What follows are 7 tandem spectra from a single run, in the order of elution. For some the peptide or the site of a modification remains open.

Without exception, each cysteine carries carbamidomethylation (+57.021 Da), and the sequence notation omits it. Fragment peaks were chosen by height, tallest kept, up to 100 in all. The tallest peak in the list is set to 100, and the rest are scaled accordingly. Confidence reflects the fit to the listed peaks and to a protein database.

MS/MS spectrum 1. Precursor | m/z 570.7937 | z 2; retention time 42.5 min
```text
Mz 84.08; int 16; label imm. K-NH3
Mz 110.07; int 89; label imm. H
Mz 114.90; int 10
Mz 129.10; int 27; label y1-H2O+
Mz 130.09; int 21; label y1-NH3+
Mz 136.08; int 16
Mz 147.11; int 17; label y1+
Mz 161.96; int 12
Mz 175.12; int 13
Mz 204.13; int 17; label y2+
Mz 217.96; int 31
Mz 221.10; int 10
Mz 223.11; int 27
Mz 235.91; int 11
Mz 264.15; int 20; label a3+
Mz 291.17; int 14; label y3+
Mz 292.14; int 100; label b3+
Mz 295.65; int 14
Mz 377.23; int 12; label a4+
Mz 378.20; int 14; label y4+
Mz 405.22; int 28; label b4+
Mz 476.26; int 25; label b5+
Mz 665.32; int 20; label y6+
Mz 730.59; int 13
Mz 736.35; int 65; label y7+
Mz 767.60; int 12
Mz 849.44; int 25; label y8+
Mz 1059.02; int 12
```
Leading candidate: (+26.02)-AGHIAWTSSGK
Reliability: 0.90
Explained intensity: 74%

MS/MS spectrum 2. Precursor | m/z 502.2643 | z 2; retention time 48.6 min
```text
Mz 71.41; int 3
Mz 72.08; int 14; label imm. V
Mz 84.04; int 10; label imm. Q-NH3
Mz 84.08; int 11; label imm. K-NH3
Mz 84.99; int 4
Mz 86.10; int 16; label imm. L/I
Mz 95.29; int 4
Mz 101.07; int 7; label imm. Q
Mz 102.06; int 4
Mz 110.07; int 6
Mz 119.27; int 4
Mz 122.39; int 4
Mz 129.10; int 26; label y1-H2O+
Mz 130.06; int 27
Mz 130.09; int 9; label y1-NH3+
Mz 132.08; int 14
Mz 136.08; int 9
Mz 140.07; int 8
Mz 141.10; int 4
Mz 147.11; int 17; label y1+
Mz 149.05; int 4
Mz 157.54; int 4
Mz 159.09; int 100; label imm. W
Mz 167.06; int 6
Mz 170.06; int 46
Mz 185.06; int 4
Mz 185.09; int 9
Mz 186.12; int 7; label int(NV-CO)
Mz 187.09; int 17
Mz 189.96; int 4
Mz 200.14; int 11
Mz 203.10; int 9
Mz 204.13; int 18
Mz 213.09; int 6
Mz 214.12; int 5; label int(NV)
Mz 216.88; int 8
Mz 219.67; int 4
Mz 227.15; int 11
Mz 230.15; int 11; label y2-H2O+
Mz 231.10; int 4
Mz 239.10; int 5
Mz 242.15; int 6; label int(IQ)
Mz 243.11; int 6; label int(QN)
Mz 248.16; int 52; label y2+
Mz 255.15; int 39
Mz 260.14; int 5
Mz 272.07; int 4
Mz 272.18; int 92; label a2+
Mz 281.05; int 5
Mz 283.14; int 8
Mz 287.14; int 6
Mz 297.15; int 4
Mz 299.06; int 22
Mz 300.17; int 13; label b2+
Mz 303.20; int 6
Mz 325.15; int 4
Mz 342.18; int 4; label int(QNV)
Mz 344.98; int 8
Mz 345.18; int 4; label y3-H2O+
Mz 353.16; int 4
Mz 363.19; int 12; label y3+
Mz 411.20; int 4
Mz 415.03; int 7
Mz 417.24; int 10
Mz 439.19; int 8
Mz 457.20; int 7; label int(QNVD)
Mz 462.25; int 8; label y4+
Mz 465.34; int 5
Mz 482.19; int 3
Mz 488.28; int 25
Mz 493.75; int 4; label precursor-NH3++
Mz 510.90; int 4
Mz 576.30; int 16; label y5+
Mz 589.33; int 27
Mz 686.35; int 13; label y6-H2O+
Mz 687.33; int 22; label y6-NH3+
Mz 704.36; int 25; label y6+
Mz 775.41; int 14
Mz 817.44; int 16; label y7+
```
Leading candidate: WIQNVDTK
Reliability: 0.99
Formula: C45H70N12O14
Explained intensity: 53%
Cleavage: one end was not made by the enzyme

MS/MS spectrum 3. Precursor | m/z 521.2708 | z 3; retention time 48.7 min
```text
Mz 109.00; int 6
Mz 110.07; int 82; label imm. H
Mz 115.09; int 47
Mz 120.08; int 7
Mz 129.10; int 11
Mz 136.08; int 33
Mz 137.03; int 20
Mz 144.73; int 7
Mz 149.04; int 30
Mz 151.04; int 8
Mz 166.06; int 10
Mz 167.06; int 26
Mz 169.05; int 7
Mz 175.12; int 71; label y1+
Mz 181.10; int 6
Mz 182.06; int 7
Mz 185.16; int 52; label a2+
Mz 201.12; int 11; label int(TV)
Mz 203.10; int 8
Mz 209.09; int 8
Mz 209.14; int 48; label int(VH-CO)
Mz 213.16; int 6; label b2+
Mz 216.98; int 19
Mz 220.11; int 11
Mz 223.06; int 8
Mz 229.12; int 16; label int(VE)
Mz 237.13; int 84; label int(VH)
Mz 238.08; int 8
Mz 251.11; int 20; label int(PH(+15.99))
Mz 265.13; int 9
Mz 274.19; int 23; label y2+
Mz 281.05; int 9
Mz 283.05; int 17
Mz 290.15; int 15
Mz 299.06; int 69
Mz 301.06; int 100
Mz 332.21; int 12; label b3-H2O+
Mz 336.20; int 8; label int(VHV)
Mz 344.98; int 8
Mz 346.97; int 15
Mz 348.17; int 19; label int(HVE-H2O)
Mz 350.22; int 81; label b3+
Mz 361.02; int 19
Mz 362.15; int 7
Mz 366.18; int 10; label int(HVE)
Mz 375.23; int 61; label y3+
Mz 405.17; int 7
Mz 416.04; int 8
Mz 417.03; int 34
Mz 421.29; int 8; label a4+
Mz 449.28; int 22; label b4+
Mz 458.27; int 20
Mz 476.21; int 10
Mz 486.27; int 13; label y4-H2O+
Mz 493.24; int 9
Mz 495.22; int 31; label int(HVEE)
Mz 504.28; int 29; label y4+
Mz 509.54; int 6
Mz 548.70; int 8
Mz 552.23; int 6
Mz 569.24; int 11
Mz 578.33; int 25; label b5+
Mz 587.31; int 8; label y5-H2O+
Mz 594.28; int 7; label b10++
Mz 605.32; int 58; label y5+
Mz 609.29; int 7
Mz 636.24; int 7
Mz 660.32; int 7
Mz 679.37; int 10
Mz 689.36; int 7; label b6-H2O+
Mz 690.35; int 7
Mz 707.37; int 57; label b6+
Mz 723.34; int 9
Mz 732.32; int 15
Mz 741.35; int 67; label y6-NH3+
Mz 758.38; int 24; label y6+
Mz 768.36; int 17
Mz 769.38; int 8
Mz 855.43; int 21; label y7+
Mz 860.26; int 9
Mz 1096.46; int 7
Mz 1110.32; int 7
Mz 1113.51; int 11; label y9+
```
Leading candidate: LVHVEEPH(+15.99)TETVR
Reliability: 0.75
Alternative assignments: something else, 0.25

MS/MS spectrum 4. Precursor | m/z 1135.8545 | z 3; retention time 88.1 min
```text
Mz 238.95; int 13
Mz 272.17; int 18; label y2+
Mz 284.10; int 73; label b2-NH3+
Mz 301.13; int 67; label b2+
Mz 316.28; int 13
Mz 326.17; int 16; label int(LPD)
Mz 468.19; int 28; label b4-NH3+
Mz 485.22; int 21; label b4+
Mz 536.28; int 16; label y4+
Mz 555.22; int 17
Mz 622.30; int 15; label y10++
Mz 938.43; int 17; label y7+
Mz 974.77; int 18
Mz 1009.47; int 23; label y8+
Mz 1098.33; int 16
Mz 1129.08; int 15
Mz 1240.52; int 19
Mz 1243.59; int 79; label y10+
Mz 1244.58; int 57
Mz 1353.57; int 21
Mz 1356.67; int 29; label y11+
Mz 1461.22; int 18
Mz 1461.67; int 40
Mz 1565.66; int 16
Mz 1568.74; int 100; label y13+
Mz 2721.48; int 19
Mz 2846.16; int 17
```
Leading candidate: WNPSPPACEPNSCINLPDIPHASWETYPR
Reliability: 0.90
Formula: C151H217N41O46S2
Explained intensity: 63%

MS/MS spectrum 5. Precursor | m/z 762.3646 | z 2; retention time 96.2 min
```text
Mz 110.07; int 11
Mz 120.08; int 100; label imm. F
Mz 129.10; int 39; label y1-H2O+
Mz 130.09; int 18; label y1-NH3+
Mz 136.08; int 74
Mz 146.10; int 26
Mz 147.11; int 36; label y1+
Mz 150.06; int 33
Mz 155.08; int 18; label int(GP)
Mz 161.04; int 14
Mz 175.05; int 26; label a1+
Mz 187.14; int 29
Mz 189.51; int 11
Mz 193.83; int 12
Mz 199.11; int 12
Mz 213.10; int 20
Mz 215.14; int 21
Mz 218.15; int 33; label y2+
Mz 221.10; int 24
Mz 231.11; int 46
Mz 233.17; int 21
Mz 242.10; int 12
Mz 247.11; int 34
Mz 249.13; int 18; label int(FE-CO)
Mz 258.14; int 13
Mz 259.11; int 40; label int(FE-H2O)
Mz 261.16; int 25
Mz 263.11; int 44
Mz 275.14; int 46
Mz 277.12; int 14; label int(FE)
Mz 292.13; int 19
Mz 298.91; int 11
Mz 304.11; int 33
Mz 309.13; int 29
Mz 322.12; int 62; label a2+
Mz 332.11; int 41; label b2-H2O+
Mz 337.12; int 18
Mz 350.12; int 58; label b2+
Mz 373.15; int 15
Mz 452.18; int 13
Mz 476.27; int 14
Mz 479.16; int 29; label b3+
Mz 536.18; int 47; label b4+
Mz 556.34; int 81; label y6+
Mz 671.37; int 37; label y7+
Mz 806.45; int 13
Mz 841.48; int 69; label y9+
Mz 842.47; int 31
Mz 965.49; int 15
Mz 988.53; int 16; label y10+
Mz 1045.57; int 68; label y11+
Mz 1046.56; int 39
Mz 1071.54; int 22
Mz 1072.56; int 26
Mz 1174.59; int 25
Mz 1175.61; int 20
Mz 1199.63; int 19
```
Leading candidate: (+42.01)-CFEGFGIDGPAIAK
Reliability: 0.80
Alternative assignments: something else, 0.20

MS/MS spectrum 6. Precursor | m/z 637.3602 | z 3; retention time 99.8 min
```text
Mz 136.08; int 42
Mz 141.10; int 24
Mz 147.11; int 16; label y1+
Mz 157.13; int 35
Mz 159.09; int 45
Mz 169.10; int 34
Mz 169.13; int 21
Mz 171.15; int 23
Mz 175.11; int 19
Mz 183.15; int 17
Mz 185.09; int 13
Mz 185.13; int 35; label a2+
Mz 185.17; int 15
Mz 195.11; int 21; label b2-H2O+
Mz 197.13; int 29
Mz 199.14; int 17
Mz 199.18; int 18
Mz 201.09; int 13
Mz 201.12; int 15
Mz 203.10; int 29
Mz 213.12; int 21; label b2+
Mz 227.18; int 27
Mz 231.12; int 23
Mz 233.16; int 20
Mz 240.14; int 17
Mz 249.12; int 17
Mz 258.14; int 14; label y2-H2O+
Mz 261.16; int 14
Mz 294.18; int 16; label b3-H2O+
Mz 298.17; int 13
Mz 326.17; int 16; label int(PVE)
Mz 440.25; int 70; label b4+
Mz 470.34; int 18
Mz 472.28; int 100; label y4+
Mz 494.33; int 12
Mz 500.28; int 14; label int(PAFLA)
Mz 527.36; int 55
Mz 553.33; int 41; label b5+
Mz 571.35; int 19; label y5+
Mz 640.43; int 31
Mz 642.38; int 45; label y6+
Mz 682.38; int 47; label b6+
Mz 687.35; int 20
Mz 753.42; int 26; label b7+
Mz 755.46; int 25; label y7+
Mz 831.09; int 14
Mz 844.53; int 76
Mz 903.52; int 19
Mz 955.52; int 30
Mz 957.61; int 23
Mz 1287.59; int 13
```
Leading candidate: (+26.02)-VSVQLEASPAFLAVPVEK
Reliability: 0.90
Explained intensity: 38%

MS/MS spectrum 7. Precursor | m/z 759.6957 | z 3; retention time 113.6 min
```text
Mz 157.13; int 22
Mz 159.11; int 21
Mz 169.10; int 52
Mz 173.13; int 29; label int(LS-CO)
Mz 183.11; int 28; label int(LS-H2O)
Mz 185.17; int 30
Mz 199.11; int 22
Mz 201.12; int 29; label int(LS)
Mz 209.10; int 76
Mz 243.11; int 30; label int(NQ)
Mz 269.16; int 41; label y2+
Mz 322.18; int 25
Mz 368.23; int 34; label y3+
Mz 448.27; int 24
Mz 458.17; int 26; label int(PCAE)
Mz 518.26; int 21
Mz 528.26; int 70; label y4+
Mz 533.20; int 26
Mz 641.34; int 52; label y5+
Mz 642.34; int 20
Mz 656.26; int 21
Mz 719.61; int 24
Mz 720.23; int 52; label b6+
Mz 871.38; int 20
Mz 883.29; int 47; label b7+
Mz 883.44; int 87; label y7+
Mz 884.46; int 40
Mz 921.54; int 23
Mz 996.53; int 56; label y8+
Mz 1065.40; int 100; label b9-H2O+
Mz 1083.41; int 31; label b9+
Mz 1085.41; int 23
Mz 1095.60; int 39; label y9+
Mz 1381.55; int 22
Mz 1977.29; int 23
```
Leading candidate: M(+15.99)PCAEDYLSVVLNQLCVLH
Reliability: 0.95
Formula: C98H157N25O31S3
Explained intensity: 59%
Cleavage: one end was not made by the enzyme

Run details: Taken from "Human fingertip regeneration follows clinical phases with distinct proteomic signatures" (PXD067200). Taxonomy: Homo sapiens. Wound fluid proteins separated by gel; gel regions excised, reduced, alkylated, in-gel trypsin digested; retention time peptide standards spiked; nano-LC with trap column, 90 min gradient; Q Exactive HF data-dependent acquisition, label-free. Experimental condition: material: wound fluid; clinical group: fingertip amputation wound; treatment: silicone finger cap. The protein sample was treated with trypsin for digestion. The mass spectrometer used for acquisition was Q Exactive HF.